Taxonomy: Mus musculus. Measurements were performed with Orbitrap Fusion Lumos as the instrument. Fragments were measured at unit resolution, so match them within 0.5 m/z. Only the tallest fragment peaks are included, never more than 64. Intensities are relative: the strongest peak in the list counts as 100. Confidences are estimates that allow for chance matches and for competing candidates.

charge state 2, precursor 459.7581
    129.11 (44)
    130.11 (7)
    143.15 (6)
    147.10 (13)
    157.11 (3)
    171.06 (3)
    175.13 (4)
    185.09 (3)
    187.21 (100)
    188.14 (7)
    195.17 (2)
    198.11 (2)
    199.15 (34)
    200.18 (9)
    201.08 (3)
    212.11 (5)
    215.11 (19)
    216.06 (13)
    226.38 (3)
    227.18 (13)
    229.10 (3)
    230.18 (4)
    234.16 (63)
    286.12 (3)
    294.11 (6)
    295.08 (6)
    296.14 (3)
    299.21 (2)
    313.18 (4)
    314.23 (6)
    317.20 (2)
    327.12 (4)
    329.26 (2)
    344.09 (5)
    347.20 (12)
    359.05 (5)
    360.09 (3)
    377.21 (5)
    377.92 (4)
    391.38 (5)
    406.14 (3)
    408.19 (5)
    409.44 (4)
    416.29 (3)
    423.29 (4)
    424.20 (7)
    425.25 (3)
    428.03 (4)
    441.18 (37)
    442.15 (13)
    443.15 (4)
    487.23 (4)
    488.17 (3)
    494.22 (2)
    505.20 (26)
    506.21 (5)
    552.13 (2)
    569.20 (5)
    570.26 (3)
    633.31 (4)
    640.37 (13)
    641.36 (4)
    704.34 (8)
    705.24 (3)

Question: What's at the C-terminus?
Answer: It is lysine (K).

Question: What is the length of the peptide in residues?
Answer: The peptide is 8 residues long.

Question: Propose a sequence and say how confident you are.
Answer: TLAKPNM[+15.9949]K, 0.99

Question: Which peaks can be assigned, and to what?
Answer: {"y1": 147.10, "y2": 294.11, "y3": 408.19, "y4": 505.20, "y5": 633.31, "y6": 704.34, "b2": 215.11, "b3": 286.12, "y1-H2O": 129.11, "a2": 187.21, "y4 M+1": 506.21, "y6 M+1": 705.24}